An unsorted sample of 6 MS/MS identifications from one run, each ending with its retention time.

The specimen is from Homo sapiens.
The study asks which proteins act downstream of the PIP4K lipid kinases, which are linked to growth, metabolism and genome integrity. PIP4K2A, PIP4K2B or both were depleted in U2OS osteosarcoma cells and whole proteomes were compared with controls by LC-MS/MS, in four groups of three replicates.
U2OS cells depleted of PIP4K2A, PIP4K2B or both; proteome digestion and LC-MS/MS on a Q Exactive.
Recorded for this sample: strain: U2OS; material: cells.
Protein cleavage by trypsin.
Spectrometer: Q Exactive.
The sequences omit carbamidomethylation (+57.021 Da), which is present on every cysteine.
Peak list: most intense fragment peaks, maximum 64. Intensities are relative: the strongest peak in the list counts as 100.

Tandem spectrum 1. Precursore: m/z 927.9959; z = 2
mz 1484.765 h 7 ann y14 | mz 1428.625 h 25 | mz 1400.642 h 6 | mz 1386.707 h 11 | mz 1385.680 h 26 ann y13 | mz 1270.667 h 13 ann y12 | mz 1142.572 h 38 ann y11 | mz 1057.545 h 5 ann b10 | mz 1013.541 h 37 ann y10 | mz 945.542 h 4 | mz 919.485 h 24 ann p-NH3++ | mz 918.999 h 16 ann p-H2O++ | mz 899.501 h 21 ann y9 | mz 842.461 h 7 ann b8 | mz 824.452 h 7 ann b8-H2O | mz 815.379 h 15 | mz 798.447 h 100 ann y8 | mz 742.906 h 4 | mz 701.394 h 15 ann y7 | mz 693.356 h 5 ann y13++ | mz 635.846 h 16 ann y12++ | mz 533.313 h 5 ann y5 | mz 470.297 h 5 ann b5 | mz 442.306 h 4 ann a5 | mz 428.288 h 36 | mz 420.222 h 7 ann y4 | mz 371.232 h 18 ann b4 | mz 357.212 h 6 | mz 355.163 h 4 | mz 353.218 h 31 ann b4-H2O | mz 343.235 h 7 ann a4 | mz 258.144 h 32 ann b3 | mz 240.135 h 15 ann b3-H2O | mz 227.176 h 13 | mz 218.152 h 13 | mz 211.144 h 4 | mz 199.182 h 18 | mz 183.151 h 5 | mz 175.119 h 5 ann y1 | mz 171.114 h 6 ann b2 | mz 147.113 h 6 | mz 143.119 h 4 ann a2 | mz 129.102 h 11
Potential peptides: {"GLSLVDKENTPPALSGTR": "very strong, 99%"}
Retention time: 53.0 min

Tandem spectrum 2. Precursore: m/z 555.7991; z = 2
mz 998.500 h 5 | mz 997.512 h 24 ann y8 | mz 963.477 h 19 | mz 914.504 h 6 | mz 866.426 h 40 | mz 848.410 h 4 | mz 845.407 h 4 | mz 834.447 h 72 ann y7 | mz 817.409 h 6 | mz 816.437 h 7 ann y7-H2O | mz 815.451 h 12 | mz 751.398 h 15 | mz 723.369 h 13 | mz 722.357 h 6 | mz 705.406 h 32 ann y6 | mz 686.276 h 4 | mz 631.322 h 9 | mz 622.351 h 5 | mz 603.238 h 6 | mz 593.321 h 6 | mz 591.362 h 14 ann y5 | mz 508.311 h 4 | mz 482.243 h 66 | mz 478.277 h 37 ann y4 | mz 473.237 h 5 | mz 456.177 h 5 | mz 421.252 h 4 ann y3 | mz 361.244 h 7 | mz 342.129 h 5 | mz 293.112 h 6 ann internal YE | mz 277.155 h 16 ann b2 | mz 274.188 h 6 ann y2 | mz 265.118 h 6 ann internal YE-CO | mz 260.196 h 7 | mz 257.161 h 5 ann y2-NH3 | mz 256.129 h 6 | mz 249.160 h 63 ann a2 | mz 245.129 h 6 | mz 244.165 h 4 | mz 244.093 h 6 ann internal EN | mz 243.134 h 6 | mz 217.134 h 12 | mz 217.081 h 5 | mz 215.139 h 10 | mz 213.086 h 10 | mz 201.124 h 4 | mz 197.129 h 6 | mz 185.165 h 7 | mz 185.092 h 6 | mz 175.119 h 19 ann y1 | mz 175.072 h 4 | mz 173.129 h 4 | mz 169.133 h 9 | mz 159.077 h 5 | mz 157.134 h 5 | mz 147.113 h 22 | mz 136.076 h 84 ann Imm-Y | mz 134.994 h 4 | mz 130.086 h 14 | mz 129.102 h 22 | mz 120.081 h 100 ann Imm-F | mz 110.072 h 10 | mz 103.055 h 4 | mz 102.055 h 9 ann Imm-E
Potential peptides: {"LYENLGFVR": "very strong, 99%"}
Likely interfering peptide: FPDENFTLK/2 at m/z 555.78, with y1 147.113, b2 245.129, y2 260.196, y3 361.244, y4 508.311, b5 603.238, y6 751.398, y7 866.426, y8 963.477
Retention time: 75.1 min

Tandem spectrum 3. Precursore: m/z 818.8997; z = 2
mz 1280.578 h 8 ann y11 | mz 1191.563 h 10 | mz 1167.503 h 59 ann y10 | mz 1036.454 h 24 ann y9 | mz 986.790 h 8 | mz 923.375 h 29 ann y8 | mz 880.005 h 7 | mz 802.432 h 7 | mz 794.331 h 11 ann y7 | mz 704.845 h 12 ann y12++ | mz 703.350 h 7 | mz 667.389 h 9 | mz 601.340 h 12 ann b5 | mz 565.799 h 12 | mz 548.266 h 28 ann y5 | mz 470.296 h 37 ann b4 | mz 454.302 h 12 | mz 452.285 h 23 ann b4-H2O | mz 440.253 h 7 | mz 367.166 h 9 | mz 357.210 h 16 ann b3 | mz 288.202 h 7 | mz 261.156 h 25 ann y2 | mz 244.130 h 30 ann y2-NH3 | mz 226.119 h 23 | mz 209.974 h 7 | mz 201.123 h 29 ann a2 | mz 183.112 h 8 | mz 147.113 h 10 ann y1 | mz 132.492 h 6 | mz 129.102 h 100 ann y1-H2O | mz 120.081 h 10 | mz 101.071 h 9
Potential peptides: {"IDKLMIEMDGTENK": "very strong, 99%"}
Retention time: 55.0 min

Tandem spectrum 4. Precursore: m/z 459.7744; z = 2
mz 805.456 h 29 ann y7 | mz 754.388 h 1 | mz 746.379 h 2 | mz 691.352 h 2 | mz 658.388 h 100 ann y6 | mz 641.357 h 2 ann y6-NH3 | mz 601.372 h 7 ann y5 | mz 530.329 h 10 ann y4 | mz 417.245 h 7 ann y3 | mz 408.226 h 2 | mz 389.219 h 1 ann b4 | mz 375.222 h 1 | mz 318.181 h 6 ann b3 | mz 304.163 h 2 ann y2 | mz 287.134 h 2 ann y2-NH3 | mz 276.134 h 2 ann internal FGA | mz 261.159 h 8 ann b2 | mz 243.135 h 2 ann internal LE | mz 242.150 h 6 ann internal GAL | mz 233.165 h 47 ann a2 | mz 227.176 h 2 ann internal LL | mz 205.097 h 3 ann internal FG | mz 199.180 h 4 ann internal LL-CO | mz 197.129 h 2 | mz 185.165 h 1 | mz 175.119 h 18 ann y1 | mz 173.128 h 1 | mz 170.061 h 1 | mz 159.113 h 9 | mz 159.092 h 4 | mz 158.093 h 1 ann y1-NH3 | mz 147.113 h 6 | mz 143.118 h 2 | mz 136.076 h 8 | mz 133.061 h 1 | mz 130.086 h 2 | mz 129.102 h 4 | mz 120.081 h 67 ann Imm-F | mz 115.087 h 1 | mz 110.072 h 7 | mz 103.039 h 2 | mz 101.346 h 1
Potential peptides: {"LFGALLER": "very strong, 99%"}
Retention time: 81.5 min

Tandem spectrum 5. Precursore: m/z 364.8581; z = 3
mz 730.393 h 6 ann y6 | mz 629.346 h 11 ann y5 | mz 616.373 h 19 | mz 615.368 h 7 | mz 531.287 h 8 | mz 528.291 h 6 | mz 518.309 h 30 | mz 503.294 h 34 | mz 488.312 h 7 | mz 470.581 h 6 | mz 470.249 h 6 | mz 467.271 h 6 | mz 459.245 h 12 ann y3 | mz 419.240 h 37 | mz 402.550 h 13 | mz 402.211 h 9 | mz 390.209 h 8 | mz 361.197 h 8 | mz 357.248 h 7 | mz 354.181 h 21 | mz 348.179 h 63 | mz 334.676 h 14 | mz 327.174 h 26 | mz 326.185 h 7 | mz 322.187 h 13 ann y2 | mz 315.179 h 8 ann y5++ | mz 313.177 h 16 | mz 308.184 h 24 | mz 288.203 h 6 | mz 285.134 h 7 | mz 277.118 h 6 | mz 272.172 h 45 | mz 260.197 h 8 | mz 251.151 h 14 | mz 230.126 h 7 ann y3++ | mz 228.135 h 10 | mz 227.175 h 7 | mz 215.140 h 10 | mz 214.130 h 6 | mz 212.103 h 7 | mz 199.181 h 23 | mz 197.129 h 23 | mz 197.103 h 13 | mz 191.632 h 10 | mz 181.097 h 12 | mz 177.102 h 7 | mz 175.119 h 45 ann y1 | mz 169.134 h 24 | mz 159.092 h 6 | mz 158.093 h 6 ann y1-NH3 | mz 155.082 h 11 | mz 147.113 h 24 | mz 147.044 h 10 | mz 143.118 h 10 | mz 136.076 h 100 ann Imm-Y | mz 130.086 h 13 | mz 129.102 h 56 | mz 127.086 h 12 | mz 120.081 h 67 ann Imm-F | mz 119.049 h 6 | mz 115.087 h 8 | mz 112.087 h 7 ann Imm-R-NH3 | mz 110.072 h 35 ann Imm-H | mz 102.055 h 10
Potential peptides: {"YQATGLHFR": "very strong, 98%"}
Retention time: 15.8 min

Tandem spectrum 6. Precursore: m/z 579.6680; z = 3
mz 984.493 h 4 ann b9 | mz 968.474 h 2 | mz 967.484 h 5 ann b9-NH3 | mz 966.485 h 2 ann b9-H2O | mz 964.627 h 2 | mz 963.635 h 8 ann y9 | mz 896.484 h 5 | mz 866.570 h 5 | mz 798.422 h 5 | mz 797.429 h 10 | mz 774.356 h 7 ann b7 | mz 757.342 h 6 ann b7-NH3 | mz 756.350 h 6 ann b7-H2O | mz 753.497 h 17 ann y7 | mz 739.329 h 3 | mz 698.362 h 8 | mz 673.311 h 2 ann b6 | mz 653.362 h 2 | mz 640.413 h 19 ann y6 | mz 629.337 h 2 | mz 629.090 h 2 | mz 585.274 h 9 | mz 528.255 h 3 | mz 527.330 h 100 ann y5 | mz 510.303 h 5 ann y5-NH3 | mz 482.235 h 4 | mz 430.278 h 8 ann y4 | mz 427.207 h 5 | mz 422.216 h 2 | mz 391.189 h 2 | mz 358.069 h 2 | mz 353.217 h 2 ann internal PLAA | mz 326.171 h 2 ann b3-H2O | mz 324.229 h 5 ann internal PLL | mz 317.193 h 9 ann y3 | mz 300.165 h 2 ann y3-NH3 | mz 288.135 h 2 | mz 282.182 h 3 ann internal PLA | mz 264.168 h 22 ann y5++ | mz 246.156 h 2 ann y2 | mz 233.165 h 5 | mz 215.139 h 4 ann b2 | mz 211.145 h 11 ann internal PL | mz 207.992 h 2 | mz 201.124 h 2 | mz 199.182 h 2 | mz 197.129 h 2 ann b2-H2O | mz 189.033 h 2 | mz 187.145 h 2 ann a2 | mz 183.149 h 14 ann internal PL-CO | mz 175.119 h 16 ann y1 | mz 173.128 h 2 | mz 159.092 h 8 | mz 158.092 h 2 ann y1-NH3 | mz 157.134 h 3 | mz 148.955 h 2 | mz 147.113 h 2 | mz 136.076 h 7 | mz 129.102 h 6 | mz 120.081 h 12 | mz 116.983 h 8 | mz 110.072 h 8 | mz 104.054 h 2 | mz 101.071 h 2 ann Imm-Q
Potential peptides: {"LTEQSNTPLLLPLAAR": "very strong, 99%"}
Retention time: 112.1 min